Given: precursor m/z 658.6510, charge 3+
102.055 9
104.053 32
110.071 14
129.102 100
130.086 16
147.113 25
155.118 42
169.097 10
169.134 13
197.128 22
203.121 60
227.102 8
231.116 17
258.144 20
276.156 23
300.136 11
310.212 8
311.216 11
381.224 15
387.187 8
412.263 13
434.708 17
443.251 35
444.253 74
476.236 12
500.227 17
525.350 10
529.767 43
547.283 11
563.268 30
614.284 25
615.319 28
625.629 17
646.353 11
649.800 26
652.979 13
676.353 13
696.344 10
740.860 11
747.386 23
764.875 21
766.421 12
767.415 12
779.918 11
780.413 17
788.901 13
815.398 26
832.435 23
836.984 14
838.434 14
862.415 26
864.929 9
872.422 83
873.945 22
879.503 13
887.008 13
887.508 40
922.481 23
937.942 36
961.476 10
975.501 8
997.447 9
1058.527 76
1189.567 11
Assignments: 147.113 -> y1 +K | 276.156 -> y2 +E | 476.236 -> y4 +AE | 563.268 -> y5 +S | 676.353 -> y6 +L | 747.386 -> y7 +A | 862.415 -> y8 +D | 975.501 -> y9 +L | 696.344 -> y12++ +REM | 764.875 -> y13++ +H | 815.398 -> y14++ +T | 872.422 -> y15++ +N | 937.942 -> y16++ +M | 625.629 -> y16+++ | 231.116 -> b2 +VM | 434.708 -> b7++ | 500.227 -> b8++ +M | 614.284 -> b10++ +LD | 649.800 -> b11++ +A | 129.102 -> y1-H2O | 130.086 -> y1-NH3 | 258.144 -> y2-H2O | 387.187 -> y3-H2O | 740.860 -> b13-H2O++ | 203.121 -> a2 | 652.979 -> parent-NH3+++ | 102.055 -> imm. E | 104.053 -> imm. M | 110.071 -> imm. H
Candidate: VMNTHREMLDALSAEEK
Est. probability: 99%
Calculated mass: 1972.9346 Da
Matched intensity: 51%
Source protein: Alpha-N-acetylglucosaminidase (Amuc_1220, B2URG0)
Observed mass: 1972.931 Da
Residues the ladder does not order: R6-E7, A14-E15
Looks chimeric with: KMPEWVAETAR/2 at m/z 659.34, with 547.283 -> y5 | 646.353 -> y6 | 832.435 -> y7 | 961.476 -> y8 | 1058.527 -> y9 | 1189.567 -> y10

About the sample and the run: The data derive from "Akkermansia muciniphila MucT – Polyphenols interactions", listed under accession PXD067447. The origin of the sample is Akkermansia muciniphila ATCC BAA-835. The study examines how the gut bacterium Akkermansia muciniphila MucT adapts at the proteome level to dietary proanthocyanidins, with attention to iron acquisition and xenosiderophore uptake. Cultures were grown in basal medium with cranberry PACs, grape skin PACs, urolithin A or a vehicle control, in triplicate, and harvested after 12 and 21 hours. Recorded for this sample: strain: MucT (ATCC BAA-835); material: cells; medium: basal medium; treatment: vehicle control; time: 21 h. Proteins were cut into peptides with trypsin. Acquired on Orbitrap Exploris 480 with HCD.